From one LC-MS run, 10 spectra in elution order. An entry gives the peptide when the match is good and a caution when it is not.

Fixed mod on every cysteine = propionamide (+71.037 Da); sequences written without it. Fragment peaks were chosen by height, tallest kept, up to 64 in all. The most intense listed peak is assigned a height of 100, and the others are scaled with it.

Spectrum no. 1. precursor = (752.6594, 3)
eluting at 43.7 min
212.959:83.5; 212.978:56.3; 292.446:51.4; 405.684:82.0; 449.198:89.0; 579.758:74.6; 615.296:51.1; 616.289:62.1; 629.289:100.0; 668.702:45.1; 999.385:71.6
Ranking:
- RMVNN(+0.98)GHSFNVEYDDSQDK (80%)
- RMVN(+0.98)NGHSFNVEYDDSQDK (10%)
Positional isomers that this scan does not fully resolve.
From protein: Carbonic anhydrase 2 (CA2, P00921)
Species: Bos taurus
Fragment assignments, taking the likeliest candidate:
y8: 999.385
b5: 616.289
b7²⁺: 405.684
b8²⁺: 449.198
b10²⁺: 579.758
b11²⁺: 629.289

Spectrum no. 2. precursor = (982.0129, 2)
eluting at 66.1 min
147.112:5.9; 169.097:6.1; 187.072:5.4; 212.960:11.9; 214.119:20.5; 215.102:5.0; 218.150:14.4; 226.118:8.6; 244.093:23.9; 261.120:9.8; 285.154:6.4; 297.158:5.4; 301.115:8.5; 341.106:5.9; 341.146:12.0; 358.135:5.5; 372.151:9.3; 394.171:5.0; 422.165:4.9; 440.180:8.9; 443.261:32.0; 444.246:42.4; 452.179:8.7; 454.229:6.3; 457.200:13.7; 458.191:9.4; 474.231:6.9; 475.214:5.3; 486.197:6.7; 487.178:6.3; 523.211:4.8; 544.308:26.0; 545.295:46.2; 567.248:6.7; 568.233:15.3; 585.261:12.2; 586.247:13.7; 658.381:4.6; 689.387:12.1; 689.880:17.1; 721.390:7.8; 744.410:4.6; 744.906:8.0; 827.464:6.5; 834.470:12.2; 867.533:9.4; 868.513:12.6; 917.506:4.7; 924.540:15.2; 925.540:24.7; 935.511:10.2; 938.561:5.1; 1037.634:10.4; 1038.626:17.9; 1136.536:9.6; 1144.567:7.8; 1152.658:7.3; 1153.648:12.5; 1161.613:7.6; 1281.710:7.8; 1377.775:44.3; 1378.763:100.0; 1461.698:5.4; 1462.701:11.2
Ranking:
- VNAGDQPGADLGPLITPQ(+0.98)AK (95%)
Error: +2.8 ppm
From protein: Methylmalonate-semialdehyde/malonate-semialdehyde dehydrogenase [acylating], mitochondrial (ALDH6A1, Q07536)
Species: Bos taurus
Fragment assignments:
y1: 147.112
y2: 218.150
y4: 444.246
y5: 545.295
y6: 658.381
y8: 868.513
y9: 925.540
y10: 1038.626
y11: 1153.648
y13: 1281.710
y14: 1378.763
y14²⁺: 689.880
b2: 214.119
b3: 285.154
b5: 457.200
b6: 585.261
y15-H2O²⁺: 744.906
b5-NH3: 440.180
b6-H2O: 567.248
b6-NH3: 568.233
internal-AD: 187.072
internal-QP: 226.118
internal-DQ: 244.093
internal-GDQ: 301.115
internal-DQP: 341.146
internal-NAGD: 358.135
internal-AGDQ: 372.151
internal-PGADL: 454.229

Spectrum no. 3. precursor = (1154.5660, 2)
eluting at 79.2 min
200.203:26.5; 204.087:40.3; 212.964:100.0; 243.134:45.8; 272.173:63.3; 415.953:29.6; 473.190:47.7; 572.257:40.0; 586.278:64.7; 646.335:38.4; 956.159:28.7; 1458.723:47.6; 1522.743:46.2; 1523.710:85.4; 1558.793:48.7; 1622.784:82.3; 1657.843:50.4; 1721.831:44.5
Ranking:
- IEEDVVVTDTGM(+15.99)ELLTCVPR isolated at M+2 (90%)
From protein: Xaa-Pro dipeptidase (PEPD, A0AAA9U062)
Species: Bos taurus
Fragment assignments:
y2: 272.173
y5: 646.335
y13: 1522.743
b2: 243.134
b5: 586.278
y13-CH4SO: 1458.723
internal-EEDV: 473.190

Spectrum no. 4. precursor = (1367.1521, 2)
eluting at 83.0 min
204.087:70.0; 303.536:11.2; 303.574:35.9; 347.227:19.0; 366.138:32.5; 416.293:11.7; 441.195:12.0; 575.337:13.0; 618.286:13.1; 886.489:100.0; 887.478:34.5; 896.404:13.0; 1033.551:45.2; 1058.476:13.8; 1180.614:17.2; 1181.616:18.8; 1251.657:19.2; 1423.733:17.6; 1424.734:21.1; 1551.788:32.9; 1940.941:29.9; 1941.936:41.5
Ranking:
- ATIANM(+15.99)CPEYGATAAFFPVDEVSIK isolated at M+1 (90%)
From protein: Cytoplasmic aconitate hydratase (ACO1, Q0VCU1)
Species: Bos taurus
Fragment assignments:
y3: 347.227
y5: 575.337
y8: 886.489
y9: 1033.551
y10: 1180.614
y11: 1251.657
y13: 1423.733
y15: 1551.788
y18: 1940.941
b6: 618.286
internal-PVDE: 441.195
y10 isotope: 1181.616
y13 isotope: 1424.734
y18 isotope: 1941.936

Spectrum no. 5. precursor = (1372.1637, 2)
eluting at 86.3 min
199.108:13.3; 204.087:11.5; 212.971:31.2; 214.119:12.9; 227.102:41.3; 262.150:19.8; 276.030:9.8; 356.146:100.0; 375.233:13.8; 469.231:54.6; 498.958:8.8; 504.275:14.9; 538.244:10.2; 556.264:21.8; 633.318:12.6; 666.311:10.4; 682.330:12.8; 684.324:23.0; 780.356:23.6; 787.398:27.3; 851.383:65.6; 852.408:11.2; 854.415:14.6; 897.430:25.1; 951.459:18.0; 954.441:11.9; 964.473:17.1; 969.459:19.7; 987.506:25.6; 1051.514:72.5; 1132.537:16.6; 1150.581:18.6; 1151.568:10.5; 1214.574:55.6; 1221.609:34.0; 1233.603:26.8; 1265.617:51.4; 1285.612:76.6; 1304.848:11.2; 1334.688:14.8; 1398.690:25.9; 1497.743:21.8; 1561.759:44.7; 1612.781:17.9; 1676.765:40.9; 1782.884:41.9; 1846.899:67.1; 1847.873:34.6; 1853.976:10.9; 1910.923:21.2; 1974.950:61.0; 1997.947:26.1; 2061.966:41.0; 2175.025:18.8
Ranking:
- NVPEELSGAGLDYLAYSIAM(+15.99)EEISR (99%)
Error: +2.6 ppm
From protein: Short-chain specific acyl-CoA dehydrogenase, mitochondrial (ACADS, Q3ZBF6)
Species: Bos taurus
Specificity: one end was not made by the enzyme
Fragment assignments:
y2: 262.150
y3: 375.233
y4: 504.275
y5: 633.318
y6: 780.356
y7: 851.383
y8: 964.473
y9: 1051.514
y10: 1214.574
y11: 1285.612
y12: 1398.690
y13: 1561.759
y14: 1676.765
y16: 1846.899
y18: 1974.950
y19: 2061.966
y20: 2175.025
y23²⁺: 1265.617
b2: 214.119
b6: 682.330
b9: 897.430
b10: 954.441
y7-CH4SO: 787.398
y9-CH4SO: 987.506
y11-CH4SO: 1221.609
y12-CH4SO: 1334.688
y14-CH4SO: 1612.781
y16-CH4SO: 1782.884
y23-CH4SO²⁺: 1233.603
internal-PE-CO: 199.108
internal-PE: 227.102
internal-PEE: 356.146
internal-PEEL: 469.231

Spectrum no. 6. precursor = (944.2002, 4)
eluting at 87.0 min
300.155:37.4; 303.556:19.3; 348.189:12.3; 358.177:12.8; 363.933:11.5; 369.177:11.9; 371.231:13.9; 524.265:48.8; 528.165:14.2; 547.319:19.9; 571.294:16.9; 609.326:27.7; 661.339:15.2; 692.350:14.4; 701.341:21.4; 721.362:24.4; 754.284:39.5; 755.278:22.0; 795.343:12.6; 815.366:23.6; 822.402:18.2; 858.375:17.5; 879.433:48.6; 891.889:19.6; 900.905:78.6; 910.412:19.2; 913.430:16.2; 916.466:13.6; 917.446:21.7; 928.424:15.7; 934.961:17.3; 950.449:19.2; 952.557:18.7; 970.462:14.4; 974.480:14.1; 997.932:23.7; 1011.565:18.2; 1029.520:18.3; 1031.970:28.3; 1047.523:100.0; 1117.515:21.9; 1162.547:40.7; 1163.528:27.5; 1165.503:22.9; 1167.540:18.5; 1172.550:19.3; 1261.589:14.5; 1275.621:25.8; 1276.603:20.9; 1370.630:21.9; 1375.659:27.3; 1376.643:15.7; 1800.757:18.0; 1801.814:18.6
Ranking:
- ALYPLM(+15.99)NVEDLYGTLYVPHDGTMDPAGTCTSLAR isolated at M+2 (65%)
- ALYPLM(+15.99)N(+0.98)VEDLYGTLYVPHDGTMDPAGTCTSLAR isolated at M+1 (25%)
- none of these (10%)
Either deamidation, or the instrument picked a heavier isotope.
From protein: Sarcosine dehydrogenase (SARDH, E1BB28)
Species: Bos taurus
Fragment assignments, taking the likeliest candidate:
y5: 547.319
y6: 721.362
y7: 822.402
y8: 879.433
y10²⁺: 524.265
y17²⁺: 900.905
y18²⁺: 950.449
y19²⁺: 1031.970
y22²⁺: 1167.540
b3: 348.189
b9: 1047.523
b10: 1162.547
b11: 1275.621
y13-H2O: 1376.643
y17-H2O²⁺: 891.889
b9-H2O: 1029.520
internal-PLM(+15.99): 358.177
internal-PLM(+15.99)NV: 571.294

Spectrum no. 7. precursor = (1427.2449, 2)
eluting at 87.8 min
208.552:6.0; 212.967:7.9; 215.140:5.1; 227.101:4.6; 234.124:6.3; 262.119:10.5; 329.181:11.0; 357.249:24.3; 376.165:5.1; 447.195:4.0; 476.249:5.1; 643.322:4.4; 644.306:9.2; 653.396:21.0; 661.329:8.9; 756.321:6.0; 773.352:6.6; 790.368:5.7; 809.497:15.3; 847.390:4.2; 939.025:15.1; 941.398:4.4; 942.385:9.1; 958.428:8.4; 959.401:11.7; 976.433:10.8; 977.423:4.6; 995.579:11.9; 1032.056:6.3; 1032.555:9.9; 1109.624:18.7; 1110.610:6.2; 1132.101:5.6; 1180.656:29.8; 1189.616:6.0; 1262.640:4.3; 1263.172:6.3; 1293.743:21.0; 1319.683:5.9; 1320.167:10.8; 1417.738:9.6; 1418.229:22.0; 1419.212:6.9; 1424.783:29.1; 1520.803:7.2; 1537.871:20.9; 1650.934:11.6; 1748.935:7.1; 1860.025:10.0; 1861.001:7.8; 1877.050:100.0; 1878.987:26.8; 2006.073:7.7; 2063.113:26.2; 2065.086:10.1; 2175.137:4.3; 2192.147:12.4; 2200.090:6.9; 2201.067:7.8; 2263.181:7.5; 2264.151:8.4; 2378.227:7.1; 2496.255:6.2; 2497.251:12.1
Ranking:
- TLNFNAEGEPELLMLANWRPAQPLK isolated at M+1 (99%)
From protein: Carbonic anhydrase 2 (CA2, P00921)
Species: Bos taurus
Fragment assignments:
y3: 357.249
y6: 653.396
y7: 809.497
y8: 995.579
y9: 1109.624
y10: 1180.656
y11: 1293.743
y12: 1424.783
y13: 1537.871
y14: 1650.934
y16: 1877.050
y16²⁺: 939.025
y17: 2006.073
y18: 2063.113
y18²⁺: 1032.056
y19: 2192.147
y20: 2263.181
y20²⁺: 1132.101
y22²⁺: 1262.640
y23²⁺: 1319.683
b2: 215.140
b3: 329.181
b4: 476.249
b6: 661.329
b7: 790.368
b8: 847.390
b9: 976.433
b19: 2200.090
b22: 2496.255
y16-NH3: 1860.025
y19-NH3: 2175.137
b6-H2O: 643.322
b6-NH3: 644.306
b7-NH3: 773.352
b9-H2O: 958.428
b9-NH3: 959.401
precursor-H2O²⁺: 1417.738
precursor-NH3²⁺: 1418.229
internal-EP: 227.101
internal-NF-CO: 234.124
internal-NF: 262.119
internal-NFNA: 447.195
y18²⁺ isotope: 1032.555
b22 isotope: 2497.251

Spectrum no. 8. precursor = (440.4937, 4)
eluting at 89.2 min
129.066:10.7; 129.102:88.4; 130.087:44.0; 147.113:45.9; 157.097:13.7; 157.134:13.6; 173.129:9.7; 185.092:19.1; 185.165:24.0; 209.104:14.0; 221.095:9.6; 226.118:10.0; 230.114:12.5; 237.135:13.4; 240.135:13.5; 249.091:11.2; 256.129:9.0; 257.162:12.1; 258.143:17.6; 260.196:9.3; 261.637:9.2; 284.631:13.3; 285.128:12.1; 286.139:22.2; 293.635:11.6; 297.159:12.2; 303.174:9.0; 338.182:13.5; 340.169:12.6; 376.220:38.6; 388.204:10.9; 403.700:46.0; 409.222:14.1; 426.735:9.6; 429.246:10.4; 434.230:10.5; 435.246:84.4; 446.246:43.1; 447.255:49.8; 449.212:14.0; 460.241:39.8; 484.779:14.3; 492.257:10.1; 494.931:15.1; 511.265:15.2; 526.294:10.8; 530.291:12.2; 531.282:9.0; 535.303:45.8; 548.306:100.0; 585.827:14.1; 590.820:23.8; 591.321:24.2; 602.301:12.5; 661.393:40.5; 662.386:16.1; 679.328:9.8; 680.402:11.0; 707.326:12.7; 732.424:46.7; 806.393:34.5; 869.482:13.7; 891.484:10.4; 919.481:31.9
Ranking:
- KFPQHVFGHAFTTLK isolated at M+1 (35%)
- RTTKPEQFVRSGPQK (10%)
- none of these (55%)
The fragments do not clearly separate these candidates.
Fragment assignments, taking the likeliest candidate:
y1: 147.113
y2: 260.196
y6: 680.402
y13³⁺: 494.931
y1-H2O: 129.102
y1-NH3: 130.087
y6-H2O: 662.386
b7-NH3²⁺: 434.230

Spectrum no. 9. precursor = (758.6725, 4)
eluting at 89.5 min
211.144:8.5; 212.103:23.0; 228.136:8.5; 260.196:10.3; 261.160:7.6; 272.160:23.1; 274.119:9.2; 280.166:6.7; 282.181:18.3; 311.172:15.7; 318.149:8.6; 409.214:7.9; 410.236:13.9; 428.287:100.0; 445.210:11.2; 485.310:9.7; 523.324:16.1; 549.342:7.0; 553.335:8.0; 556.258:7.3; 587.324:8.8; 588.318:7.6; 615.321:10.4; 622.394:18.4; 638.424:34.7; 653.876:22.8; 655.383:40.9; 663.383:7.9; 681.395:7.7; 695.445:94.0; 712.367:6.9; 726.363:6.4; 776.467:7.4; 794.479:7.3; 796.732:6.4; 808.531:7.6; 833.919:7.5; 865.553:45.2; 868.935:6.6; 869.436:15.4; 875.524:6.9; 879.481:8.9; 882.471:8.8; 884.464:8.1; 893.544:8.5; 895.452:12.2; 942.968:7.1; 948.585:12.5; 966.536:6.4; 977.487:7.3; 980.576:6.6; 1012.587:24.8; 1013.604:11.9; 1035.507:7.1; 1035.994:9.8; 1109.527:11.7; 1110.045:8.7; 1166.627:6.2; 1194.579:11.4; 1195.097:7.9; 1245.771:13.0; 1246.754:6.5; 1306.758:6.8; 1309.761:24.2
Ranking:
- GLTPLAQIVSWAQAGVEPSIM(+15.99)GIGPIPAIK isolated at M+1 (90%)
From protein: Acetyl-CoA acetyltransferase 2 (ACAT2, Q17QI3)
Species: Bos taurus
Fragment assignments:
y2: 260.196
y4: 428.287
y6: 638.424
y7: 695.445
y8: 808.531
y9: 865.553
y10: 1012.587
y13: 1309.761
y13²⁺: 655.383
b3: 272.160
b6: 553.335
b7: 681.395
b8: 794.479
b9: 893.544
b10: 980.576
y10-CH4SO: 948.585
y23-H2O²⁺: 1166.627
b7-H2O: 663.383
b8-H2O: 776.467
b9-H2O: 875.524
internal-PL: 211.144
internal-AGV: 228.136
internal-SW: 274.119
internal-PLA: 282.181
internal-IM(+15.99)G: 318.149
internal-PSIM(+15.99): 445.210
internal-PLAQI: 523.324
internal-PSIM(+15.99)GI: 615.321
internal-PLAQIV: 622.394

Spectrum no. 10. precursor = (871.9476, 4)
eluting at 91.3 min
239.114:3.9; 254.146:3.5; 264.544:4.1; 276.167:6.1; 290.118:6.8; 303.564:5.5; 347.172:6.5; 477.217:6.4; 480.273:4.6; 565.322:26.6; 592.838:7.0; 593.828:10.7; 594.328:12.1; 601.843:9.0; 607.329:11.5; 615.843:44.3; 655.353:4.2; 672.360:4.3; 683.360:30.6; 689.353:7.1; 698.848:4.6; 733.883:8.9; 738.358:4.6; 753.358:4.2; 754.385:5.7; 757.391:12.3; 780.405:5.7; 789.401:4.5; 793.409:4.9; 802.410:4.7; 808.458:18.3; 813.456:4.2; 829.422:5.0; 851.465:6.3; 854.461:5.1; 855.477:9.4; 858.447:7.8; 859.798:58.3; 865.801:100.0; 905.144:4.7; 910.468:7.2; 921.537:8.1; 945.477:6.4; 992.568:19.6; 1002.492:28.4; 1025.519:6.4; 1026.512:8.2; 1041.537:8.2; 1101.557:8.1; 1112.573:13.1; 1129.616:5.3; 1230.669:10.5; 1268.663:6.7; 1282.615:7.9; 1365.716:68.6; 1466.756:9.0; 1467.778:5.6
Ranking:
- QFAFLFGVDEQLLSALVM(+15.99)GATGAVGSTYNYLGK isolated at M+1 (90%)
From protein: N-acetylneuraminate lyase (NPL, Q29RY9)
Species: Bos taurus
Fragment assignments:
y4: 480.273
y5: 594.328
y6: 757.391
y7: 858.447
y8: 945.477
y9: 1002.492
y10: 1101.557
b3: 347.172
b5: 607.329
b6: 754.385
b8: 910.468
b9: 1025.519
b11: 1282.615
b4-NH3: 477.217
b7-H2O: 793.409

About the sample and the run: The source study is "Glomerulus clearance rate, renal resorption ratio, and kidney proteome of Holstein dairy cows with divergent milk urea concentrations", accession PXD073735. The biological material was derived from Bos taurus. Experimental condition: strain: German Holstein; material: kidney cortex and medulla; medium: total mixed ration, 15% crude protein. Digestion was done with trypsin. Spectrometer: Q Exactive HF.